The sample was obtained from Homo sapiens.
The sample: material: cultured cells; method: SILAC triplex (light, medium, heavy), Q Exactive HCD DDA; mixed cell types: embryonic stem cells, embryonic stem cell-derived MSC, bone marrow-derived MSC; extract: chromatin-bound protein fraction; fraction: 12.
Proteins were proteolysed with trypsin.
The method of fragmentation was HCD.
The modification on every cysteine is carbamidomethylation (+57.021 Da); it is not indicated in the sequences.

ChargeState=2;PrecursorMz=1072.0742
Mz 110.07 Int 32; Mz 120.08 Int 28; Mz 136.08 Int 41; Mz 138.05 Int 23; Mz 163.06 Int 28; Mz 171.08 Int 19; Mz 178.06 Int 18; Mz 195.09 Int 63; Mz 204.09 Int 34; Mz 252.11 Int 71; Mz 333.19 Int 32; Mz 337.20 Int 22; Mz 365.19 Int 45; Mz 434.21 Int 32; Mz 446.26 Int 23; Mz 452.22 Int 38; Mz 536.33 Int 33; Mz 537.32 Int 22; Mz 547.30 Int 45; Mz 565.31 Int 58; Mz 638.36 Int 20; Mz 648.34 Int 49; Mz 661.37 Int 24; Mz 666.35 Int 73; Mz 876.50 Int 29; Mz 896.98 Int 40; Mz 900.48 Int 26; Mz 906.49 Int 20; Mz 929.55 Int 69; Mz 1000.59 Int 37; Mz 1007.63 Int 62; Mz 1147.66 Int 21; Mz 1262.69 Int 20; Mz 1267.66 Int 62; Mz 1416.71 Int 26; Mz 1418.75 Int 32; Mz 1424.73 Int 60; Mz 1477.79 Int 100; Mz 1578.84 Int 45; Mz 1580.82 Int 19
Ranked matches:
1) GHGLSITPLPAGHMIGGTIWK (0.90)
Formula: C98H155N27O25S | Monoisotopic mass: 2142.1408 Da | Mass error: -3.2 ppm | Cleavages seen: 9 of 20 | Protein match: Cleavage and polyadenylation specificity factor subunit 2 (CPSF2, Q9P2I0) | Position in protein: 141-161 | Organism: Homo sapiens
Fragment ions:
Mz 110.07 Int 32 imm(H); Mz 120.08 Int 28 n/a; Mz 136.08 Int 41 n/a; Mz 138.05 Int 23 n/a; Mz 163.06 Int 28 n/a; Mz 171.08 Int 19 n/a; Mz 178.06 Int 18 n/a; Mz 195.09 Int 63 b2; Mz 204.09 Int 34 n/a; Mz 252.11 Int 71 b3; Mz 333.19 Int 32 y2; Mz 337.20 Int 22 a4; Mz 365.19 Int 45 b4; Mz 434.21 Int 32 b5-H2O; Mz 446.26 Int 23 n/a; Mz 452.22 Int 38 b5; Mz 536.33 Int 33 n/a; Mz 537.32 Int 22 n/a; Mz 547.30 Int 45 b6-H2O; Mz 565.31 Int 58 b6; Mz 638.36 Int 20 a7; Mz 648.34 Int 49 b7-H2O; Mz 661.37 Int 24 y6; Mz 666.35 Int 73 b7; Mz 876.50 Int 29 b9; Mz 896.98 Int 40 b19-H2O++; Mz 900.48 Int 26 n/a; Mz 906.49 Int 20 n/a; Mz 929.55 Int 69 n/a; Mz 1000.59 Int 37 n/a; Mz 1007.63 Int 62 n/a; Mz 1147.66 Int 21 n/a; Mz 1262.69 Int 20 n/a; Mz 1267.66 Int 62 y12; Mz 1416.71 Int 26 n/a; Mz 1418.75 Int 32 n/a; Mz 1424.73 Int 60 n/a; Mz 1477.79 Int 100 y14; Mz 1578.84 Int 45 y15; Mz 1580.82 Int 19 n/a